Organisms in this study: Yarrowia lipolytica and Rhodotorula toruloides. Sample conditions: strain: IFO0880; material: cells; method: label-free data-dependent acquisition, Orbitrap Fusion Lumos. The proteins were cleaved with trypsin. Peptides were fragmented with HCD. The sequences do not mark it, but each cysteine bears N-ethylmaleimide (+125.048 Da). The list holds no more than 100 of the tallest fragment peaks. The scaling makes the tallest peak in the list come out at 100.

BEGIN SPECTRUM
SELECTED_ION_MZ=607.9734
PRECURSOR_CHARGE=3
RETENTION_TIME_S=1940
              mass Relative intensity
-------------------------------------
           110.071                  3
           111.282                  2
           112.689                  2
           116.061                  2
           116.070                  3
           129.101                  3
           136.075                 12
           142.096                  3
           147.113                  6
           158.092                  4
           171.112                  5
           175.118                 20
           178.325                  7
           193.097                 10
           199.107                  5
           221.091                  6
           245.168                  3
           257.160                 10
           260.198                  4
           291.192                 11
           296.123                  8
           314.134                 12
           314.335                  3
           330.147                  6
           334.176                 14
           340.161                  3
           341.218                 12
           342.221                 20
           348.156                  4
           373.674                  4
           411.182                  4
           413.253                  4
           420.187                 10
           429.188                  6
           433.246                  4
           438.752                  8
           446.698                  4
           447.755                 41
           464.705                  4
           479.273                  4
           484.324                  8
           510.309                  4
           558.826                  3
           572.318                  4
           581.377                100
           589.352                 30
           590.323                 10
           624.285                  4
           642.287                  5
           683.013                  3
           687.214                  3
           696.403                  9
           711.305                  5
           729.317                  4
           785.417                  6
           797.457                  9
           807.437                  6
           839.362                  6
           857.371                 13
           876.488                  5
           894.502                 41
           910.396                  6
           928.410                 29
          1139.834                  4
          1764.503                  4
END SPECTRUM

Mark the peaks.
- 110.071: H immonium
- 158.092: y1-NH3
- 171.112: internal PT-CO
- 175.118: y1
- 199.107: internal PT
- 257.160: y2-NH3
- 291.192: y5++
- 296.123: internal PTD-H2O
- 314.134: internal PTD
- 340.161: b3
- 420.187: b8-H2O++
- 429.188: b8++
- 438.752: y8-H2O++
- 447.755: y8++
- 464.705: b9++
- 484.324: y4
- 581.377: y5
- 642.287: b6
- 696.403: y6
- 711.305: b7-H2O
- 729.317: b7
- 797.457: y7
- 839.362: b8-H2O
- 857.371: b8
- 876.488: y8-H2O
- 894.502: y8
- 910.396: b9-H2O
- 928.410: b9

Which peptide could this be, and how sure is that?
  TTHNTSSQAPTDPPLVR: firm

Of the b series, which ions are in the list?
b3, b6, b7, b8 and b9.